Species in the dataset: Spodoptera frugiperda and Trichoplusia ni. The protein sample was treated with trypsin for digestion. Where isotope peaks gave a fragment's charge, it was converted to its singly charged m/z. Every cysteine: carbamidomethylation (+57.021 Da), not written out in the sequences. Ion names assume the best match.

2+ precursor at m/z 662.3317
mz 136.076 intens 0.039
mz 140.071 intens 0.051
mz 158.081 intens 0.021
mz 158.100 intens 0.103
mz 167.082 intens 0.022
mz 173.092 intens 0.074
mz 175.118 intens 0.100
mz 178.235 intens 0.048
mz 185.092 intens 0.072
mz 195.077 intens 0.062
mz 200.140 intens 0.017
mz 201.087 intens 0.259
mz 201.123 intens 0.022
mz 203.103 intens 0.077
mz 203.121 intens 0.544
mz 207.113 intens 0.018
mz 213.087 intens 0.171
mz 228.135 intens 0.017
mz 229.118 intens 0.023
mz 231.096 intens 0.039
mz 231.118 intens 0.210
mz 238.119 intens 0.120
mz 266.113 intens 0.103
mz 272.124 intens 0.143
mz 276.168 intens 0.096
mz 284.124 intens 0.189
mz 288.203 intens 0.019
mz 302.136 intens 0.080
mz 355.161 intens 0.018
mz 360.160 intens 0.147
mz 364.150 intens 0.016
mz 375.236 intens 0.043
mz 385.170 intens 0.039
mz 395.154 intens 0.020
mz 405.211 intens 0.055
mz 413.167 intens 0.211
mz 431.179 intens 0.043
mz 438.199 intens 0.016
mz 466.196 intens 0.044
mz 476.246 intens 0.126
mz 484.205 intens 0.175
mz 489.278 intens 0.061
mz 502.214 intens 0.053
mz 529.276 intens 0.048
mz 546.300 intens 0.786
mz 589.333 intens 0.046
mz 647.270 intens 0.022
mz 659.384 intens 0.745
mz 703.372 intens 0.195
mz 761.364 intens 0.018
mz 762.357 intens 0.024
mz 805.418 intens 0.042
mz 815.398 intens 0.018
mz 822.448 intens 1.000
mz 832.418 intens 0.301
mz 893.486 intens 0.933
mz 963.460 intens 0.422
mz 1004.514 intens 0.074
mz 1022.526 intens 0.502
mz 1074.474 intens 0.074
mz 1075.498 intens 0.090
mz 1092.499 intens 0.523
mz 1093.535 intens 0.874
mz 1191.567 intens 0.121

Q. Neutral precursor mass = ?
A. 1322.649 Da, calculated as (m/z − 1.00728) × 2.

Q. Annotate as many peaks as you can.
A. {"136.076": "imm Y", "173.092": "int(TA)", "175.118": "y1", "201.087": "int(AE)", "201.123": "int(SI)", "203.103": "a2", "213.087": "b2-18", "231.096": "b2", "272.124": "int(AEA)", "284.124": "b3-18", "288.203": "y2", "302.136": "b3", "364.150": "int(EAY)", "375.236": "y3", "405.211": "int(AYLG)", "413.167": "b4-18", "431.179": "b4", "484.205": "b5-18", "489.278": "y4", "502.214": "b5", "529.276": "y5-17", "546.300": "y5", "647.270": "b6-18", "659.384": "y6", "805.418": "y7-17", "822.448": "y7", "893.486": "y8", "1004.514": "y9-18", "1022.526": "y9"}

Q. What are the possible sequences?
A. ETAEAYLGNSIR - 99%

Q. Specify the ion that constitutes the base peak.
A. Ion y7 is the peak at m/z 822.448: the last 7 residues (YLGNSIR), charge 1+.